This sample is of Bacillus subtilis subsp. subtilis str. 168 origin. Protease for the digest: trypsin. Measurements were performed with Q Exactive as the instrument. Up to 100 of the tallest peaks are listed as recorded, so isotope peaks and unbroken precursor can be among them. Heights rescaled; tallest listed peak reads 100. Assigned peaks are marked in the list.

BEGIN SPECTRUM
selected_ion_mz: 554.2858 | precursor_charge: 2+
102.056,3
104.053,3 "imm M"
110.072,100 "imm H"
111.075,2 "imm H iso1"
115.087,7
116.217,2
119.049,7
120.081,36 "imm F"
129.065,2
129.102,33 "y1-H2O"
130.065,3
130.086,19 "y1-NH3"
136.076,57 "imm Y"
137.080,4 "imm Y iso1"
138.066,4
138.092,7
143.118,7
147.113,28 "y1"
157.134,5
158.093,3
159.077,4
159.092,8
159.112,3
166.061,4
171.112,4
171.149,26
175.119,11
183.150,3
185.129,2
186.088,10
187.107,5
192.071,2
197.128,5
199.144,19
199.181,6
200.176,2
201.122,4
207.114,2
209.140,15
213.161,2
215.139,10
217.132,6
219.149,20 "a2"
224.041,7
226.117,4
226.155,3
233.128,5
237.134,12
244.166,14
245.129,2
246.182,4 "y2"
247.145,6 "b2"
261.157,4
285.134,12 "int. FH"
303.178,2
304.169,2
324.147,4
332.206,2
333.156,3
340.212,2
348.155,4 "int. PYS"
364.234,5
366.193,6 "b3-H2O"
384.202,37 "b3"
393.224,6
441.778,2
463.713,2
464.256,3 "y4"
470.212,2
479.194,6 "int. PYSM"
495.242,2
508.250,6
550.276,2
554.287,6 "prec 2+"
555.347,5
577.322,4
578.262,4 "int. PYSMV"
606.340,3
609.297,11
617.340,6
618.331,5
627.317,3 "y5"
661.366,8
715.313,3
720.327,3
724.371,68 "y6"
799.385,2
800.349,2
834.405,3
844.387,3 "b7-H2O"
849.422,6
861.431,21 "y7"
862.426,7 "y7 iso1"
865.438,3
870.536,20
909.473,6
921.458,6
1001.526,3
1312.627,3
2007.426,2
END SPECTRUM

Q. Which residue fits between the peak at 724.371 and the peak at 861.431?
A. The gap comes to 137.060. The residue that fits is histidine (H), residue mass 137.059.

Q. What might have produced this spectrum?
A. VFHPYSMVK (very high, 99%)

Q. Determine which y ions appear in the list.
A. y1, y2, y4, y5, y6 and y7.

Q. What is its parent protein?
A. Peptide chain release factor 2 (prfB, P28367), residues 326 to 334.

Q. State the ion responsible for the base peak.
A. The peak at m/z 110.072 comes from imm H, that is, the immonium ion of histidine.

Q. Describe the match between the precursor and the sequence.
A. Expected m/z 554.2864; deviation -1.1 ppm.